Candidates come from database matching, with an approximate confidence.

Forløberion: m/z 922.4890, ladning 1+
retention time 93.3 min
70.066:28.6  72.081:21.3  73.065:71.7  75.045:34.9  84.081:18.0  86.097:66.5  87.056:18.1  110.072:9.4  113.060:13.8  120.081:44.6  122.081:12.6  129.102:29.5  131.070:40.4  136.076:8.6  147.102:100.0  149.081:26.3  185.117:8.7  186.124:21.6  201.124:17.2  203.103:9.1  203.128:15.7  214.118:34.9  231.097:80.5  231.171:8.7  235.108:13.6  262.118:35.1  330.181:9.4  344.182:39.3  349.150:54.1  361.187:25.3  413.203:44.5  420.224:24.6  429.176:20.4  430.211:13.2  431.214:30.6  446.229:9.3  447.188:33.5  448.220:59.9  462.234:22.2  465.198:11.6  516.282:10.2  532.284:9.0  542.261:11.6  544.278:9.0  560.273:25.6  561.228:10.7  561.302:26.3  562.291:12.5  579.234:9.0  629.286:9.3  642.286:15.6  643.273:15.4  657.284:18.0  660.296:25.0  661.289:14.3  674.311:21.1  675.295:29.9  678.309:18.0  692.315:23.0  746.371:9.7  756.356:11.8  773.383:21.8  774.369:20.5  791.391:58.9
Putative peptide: TEISFNVL
Assignment confidence: secure
PTMs: none; Calculated monoisotopic mass: 921.4807 Da; Share of listed intensity explained: 46%; Bonds covered: 5 of 7; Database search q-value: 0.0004; Taxon: Homo sapiens; Observed mass: 921.482 Da; Order taken from the database: T1-E2, F5-N6
Labelled peaks:
70.066:28.6[n/a]  72.081:21.3[imm. V]  73.065:71.7[n/a]  75.045:34.9[n/a]  84.081:18.0[n/a]  86.097:66.5[imm. L/I]  87.056:18.1[imm. N]  110.072:9.4[n/a]  113.060:13.8[n/a]  120.081:44.6[imm. F]  122.081:12.6[n/a]  129.102:29.5[n/a]  131.070:40.4[n/a]  136.076:8.6[n/a]  147.102:100.0[n/a]  149.081:26.3[n/a]  185.117:8.7[n/a]  186.124:21.6[n/a]  201.124:17.2[n/a]  203.103:9.1[a2]  203.128:15.7[n/a]  214.118:34.9[n/a]  231.097:80.5[b2]  231.171:8.7[y2]  235.108:13.6[n/a]  262.118:35.1[n/a]  330.181:9.4[n/a]  344.182:39.3[b3]  349.150:54.1[internal-SFN]  361.187:25.3[internal-FNV]  413.203:44.5[b4-H2O]  420.224:24.6[n/a]  429.176:20.4[n/a]  430.211:13.2[n/a]  431.214:30.6[b4]  446.229:9.3[n/a]  447.188:33.5[n/a]  448.220:59.9[internal-SFNV]  462.234:22.2[internal-ISFN]  465.198:11.6[n/a]  516.282:10.2[n/a]  532.284:9.0[n/a]  542.261:11.6[n/a]  544.278:9.0[n/a]  560.273:25.6[b5-H2O]  561.228:10.7[n/a]  561.302:26.3[y5-H2O]  562.291:12.5[y5-NH3]  579.234:9.0[n/a]  629.286:9.3[n/a]  642.286:15.6[n/a]  643.273:15.4[n/a]  657.284:18.0[n/a]  660.296:25.0[n/a]  661.289:14.3[n/a]  674.311:21.1[b6-H2O]  675.295:29.9[b6-NH3]  678.309:18.0[n/a]  692.315:23.0[n/a]  746.371:9.7[n/a]  756.356:11.8[n/a]  773.383:21.8[b7-H2O]  774.369:20.5[b7-NH3]  791.391:58.9[b7]

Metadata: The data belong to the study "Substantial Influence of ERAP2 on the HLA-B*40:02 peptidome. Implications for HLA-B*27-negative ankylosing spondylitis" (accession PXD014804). The sample material stems from Homo sapiens. Recorded for this sample: strain: HMy2.C1R transfected with HLA-B*40:02; material: B lymphoblastoid cells; extract: HLA class I-bound peptides (W6/32 immunoaffinity, acid elution). Data were acquired on peptides that had not been treated with a protease. MS2 spectra: HCD, acquired on Q Exactive.